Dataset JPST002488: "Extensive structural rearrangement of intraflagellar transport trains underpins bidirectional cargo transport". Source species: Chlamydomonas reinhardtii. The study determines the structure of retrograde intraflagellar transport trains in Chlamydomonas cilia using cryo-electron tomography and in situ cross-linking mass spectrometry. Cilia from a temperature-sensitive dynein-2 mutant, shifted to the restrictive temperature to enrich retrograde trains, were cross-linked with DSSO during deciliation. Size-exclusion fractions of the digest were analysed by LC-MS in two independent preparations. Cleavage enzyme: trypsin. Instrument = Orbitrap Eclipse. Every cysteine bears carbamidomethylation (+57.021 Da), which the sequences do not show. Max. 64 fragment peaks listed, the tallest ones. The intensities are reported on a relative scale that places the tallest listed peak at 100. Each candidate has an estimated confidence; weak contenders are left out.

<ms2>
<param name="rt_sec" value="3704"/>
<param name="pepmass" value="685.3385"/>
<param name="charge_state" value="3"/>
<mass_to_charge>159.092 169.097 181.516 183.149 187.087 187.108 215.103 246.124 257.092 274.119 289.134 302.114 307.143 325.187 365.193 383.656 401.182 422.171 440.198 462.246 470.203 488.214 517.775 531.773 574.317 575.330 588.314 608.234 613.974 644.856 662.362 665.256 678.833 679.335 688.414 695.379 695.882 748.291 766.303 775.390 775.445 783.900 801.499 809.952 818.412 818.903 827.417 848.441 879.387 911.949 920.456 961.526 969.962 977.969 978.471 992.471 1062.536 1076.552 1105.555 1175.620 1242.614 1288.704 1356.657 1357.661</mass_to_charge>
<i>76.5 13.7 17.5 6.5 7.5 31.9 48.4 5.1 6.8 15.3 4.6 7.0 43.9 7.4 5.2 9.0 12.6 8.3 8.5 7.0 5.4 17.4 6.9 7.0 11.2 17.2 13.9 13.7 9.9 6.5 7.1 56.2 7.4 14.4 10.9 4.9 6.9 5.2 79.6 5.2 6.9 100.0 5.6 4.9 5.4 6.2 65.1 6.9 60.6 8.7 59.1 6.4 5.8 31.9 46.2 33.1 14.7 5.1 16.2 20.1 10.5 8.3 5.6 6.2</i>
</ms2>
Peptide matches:
* VDWSPINHLIITGGEDCK (0.99)
Chemical formula: C90H140N24O29S
Calculated monoisotopic mass: 2052.9939 Da
Error: -0.1 ppm
Explained intensity: 90%
Protein: Intraflagellar transport protein 80 (CHLRE_03g204150v5, A5Z0S9)
Location: 192-209
Species: Chlamydomonas reinhardtii
Ions assigned:
m/z 159.09: immonium W
m/z 187.11: a2
m/z 215.10: b2
m/z 246.12: int(WS-CO)
m/z 274.12: int(WS)
m/z 289.13: y2-H2O
m/z 302.11: int(DW)
m/z 307.14: y2
m/z 325.19: int(PIN)
m/z 365.19: int(INH)
m/z 383.66: y7²⁺
m/z 401.18: b3
m/z 422.17: y3
m/z 440.20: y8²⁺
m/z 462.25: int(PINH)
m/z 470.20: b4-H2O
m/z 488.21: b4
m/z 531.77: b9²⁺
m/z 575.33: int(PINHL)
m/z 588.31: b10²⁺
m/z 608.23: y5
m/z 613.97: y16³⁺
m/z 644.86: b11²⁺
m/z 665.26: y6
m/z 678.83: y12²⁺
m/z 679.34: prec-H2O³⁺
m/z 688.41: int(PINHLI)
m/z 695.38: b12²⁺
m/z 695.88: b12²⁺ 13C
m/z 748.29: y7-H2O
m/z 766.30: y7
m/z 775.39: y14-NH3²⁺
m/z 783.90: y14²⁺
m/z 818.41: y15-H2O²⁺
m/z 818.90: y15-NH3²⁺
m/z 827.42: y15²⁺
m/z 879.39: y8
m/z 911.95: y16-NH3²⁺
m/z 920.46: y16²⁺
m/z 977.97: y17²⁺
m/z 978.47: y17²⁺ 13C
m/z 992.47: y9
m/z 1062.54: b9
m/z 1105.56: y10
m/z 1175.62: b10
m/z 1242.61: y11
m/z 1288.70: b11
m/z 1356.66: y12
m/z 1357.66: y12 13C